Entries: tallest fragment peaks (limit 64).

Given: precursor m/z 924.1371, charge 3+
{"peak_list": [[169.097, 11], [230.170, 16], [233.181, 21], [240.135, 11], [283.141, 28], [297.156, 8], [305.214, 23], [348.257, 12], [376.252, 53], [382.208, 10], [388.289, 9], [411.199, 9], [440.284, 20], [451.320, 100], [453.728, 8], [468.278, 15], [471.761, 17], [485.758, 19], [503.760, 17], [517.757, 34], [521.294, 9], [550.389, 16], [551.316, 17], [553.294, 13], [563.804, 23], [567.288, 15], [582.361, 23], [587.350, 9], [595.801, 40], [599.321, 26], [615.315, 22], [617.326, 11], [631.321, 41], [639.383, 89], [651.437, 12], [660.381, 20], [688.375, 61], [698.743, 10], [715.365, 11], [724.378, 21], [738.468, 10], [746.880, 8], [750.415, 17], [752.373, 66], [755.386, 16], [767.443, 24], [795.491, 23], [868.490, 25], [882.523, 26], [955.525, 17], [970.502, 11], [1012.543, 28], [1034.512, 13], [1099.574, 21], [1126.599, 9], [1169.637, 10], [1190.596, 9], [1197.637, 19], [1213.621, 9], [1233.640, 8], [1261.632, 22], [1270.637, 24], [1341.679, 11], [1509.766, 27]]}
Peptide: [TMTpro]-YM[Oxidation]HPGQVGAPAAGNSGSTQGMK[TMTpro]
Certainty: confident, 99%
Next best: none in contention
Mods: a TMTpro tag on the N-terminus, oxidation on M2 and a TMTpro tag on K22
Formula: C105[13C]14H190N30[15N]4O37S2
Share of listed intensity explained: 72%
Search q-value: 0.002
Protein: Zinc finger protein 608 (ZNF608, Q9ULD9)
Position in protein: 1008-1029
Measured neutral mass: 2769.389 Da
Cleavage: one end was not made by the enzyme
Order not shown by the fragments: P4-G5, P10-A11
Ions assigned: y1 = 451.32, y3 = 639.38, b3 = 752.37, b3-64 = 688.38, b9^2+ = 631.32, b8^2+ = 595.80, b6^2+ = 517.76, PGQ internal = 283.14, y7 = 1012.54, y13 = 1509.77, y5 = 868.49, y4 = 767.44, y10 = 1270.64, y2 = 582.36, cleaved tag = 305.21, b9 = 1261.63, b2 = 615.32, a3 = 724.38, y8 = 1099.57, a1 = 440.28, b9-64 = 1197.64, b2-64 = 551.32, y6 = 955.53, y4-17 = 750.42, y13^2+ = 755.39, b7^2+ = 567.29, b1 = 468.28, b6 = 1034.51, b6-64 = 970.50, AP internal = 169.10, b11^2+ = 715.37, y11 = 1341.68, APA internal = 240.14, PGQV internal = 382.21, b8-64 = 1126.60, y9 = 1213.62, PAAGN internal = 411.20, b8 = 1190.60, b5^2+ = 453.73, a9 = 1233.64, y13-17^2+ = 746.88, GAPA internal = 297.16

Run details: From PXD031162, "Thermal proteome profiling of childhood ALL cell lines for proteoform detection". Taxon: Homo sapiens. Conditions of this sample: material: cells; health: childhood B cell precursor acute lymphoblastic leukemia; extract: soluble protein after heat treatment; fraction: 56. Proteolytic enzyme: trypsin. Fragmentation was carried out by HCD, with Q Exactive HF as the instrument.